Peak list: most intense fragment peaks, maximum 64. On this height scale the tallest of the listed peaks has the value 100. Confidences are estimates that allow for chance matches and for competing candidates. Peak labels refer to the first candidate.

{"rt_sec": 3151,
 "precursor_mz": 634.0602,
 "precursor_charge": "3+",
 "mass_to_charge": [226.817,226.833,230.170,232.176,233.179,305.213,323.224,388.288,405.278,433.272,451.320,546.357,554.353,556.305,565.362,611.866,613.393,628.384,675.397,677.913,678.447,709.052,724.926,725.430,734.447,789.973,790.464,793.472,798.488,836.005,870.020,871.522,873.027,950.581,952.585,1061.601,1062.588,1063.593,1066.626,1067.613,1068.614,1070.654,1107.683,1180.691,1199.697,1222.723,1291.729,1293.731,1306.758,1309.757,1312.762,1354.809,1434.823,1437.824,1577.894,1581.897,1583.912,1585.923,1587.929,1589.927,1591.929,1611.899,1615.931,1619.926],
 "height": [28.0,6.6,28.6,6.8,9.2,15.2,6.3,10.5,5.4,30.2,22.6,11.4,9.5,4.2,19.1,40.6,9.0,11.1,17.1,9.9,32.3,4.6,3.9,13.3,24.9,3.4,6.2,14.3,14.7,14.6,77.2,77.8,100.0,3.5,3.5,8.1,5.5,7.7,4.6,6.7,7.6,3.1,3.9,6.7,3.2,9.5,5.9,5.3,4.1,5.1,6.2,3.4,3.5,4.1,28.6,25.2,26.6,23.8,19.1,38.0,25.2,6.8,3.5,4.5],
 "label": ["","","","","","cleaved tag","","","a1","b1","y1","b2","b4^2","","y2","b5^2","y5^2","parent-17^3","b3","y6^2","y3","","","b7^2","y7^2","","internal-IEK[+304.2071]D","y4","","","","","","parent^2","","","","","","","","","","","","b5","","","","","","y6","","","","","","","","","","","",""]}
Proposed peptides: {"[+304.2071]-QIEK[+304.2071]DLNK[+304.2071]": "99%"}
Modifications: a TMTpro tag on the N-terminus, a TMTpro tag on K4 and a TMTpro tag on K8 | Molecular formula: C66[13C]21H149N15[15N]6O24 | Monoisotopic mass: 1899.1611 Da | Error: -1.2 ppm | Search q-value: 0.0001 | Protein's organism: Bdellovibrio bacteriovorus | Neutral mass: 1899.159 Da

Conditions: The biological source of the sample is Bdellovibrio bacteriovorus HD100. Recorded for this sample: strain: HD100 and K-12 MG1655; material: cell pellet; genotype: wild type; medium: Ca/HEPES buffer. The peptides result from digestion with trypsin. These spectra were measured on Orbitrap Fusion Lumos.